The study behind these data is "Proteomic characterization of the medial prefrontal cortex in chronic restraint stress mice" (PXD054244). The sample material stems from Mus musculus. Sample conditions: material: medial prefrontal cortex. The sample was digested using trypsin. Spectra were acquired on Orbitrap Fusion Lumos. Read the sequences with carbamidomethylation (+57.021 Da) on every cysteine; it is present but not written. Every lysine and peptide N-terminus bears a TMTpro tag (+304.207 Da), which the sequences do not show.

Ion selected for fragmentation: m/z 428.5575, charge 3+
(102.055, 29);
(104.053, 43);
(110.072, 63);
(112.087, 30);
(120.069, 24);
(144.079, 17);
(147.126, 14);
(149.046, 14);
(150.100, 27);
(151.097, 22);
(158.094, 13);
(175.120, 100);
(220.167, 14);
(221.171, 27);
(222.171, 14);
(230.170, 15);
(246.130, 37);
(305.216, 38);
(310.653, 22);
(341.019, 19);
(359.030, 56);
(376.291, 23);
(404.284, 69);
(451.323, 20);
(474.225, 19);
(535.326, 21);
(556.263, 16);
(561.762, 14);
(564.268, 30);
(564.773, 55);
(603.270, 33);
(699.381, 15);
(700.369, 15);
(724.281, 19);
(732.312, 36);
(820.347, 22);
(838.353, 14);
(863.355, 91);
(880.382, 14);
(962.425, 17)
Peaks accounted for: 175.120: y1 | 246.130: y3²⁺ | 310.653: y4²⁺ | 880.382: y6 | 404.284: b1 | 535.326: b2 | 158.094: y1-NH3 | 474.225: y3-NH3 | 603.270: y4-NH3 | 732.312: y5-NH3 | 863.355: y6-NH3 | 376.291: a1 | 102.055: E immonium | 104.053: M immonium | 112.087: R-NH3 immonium | 305.216: tag ion
Candidate sequences: {"VMEECRR": "99%"}
Modifications: only the fixed ones
Calculated monoisotopic mass: 1282.6447 Da
Mass error: +4.7 ppm
Matched intensity: 52%
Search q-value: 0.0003
Protein match: Vesicle-associated membrane protein-associated protein B (Vapb, Q9QY76)
Residues: 169-175
Species: Mus musculus
Precursor neutral mass: 1282.651 Da
Order not fixed by the main ion series: C5-R6